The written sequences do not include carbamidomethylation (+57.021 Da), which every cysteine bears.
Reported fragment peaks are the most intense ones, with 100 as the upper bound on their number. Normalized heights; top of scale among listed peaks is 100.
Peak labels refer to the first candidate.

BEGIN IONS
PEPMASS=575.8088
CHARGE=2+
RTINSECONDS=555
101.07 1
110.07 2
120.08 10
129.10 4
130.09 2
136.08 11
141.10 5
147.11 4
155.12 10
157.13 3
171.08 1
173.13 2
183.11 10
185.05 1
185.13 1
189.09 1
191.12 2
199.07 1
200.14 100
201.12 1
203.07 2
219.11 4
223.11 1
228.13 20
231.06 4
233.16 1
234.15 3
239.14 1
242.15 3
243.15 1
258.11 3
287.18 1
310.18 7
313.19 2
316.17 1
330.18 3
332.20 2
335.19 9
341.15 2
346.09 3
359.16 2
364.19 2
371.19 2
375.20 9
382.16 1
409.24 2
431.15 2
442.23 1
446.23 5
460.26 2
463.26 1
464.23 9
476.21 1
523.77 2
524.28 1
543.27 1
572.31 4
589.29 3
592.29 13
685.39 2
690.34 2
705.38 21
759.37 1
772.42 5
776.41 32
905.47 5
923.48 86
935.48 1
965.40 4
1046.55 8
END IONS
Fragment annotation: [(147.11, "y1 +K"), (234.15, "y2 +S"), (335.19, "y3 +T"), (464.23, "y4 +E"), (592.29, "y5 +Q"), (705.38, "y6 +I"), (776.41, "y7 +A"), (923.48, "y8 +F"), (228.13, "b2 +NI"), (375.20, "b3 +F"), (446.23, "b4 +A"), (129.10, "y1-H2O"), (130.09, "y1-NH3"), (905.47, "y8-H2O"), (200.14, "a2"), (157.13, "internal AI-CO"), (171.08, "internal TS-H2O"), (185.13, "internal AI"), (189.09, "internal TS"), (191.12, "internal FA-CO"), (219.11, "internal FA"), (242.15, "internal IQ"), (258.11, "internal QE"), (313.19, "internal AIQ"), (332.20, "internal IFA"), (341.15, "internal QET-H2O"), (359.16, "internal QET"), (371.19, "internal IQE"), (442.23, "internal AIQE"), (460.26, "internal FAIQ"), (101.07, "imm. Q"), (120.08, "imm. F")]
Best candidate: NIFAIQETSK - 99%
Precursor mass error: +0.1 ppm; Explained intensity: 76%; Backbone bonds with an ion: 8 of 9; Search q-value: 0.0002; Measured neutral mass: 1149.603 Da; Residues the ladder does not order: N1-I2

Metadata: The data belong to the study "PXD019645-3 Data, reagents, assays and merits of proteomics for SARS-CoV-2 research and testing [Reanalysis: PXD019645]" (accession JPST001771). Conditions of this sample: material: cells. The sample was digested using trypsin. Source instrument: Orbitrap Fusion Lumos.